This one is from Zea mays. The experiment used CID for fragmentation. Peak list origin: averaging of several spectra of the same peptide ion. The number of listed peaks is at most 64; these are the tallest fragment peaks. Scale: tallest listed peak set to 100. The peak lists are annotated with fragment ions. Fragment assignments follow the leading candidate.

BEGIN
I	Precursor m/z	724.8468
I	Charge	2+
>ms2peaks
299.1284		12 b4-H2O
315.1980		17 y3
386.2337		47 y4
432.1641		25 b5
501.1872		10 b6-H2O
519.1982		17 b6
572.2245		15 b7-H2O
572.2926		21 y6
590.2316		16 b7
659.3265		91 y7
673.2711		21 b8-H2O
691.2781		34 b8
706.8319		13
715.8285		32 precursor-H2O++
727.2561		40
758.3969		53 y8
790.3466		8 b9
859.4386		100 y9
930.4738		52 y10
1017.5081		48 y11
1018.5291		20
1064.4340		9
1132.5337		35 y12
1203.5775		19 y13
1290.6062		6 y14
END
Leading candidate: ASSADSATVSADAPAK - 99%
Monoisotopic mass: 1447.6791 Da
Order not shown by the fragments: A1-S2, A11-D12, P14-K16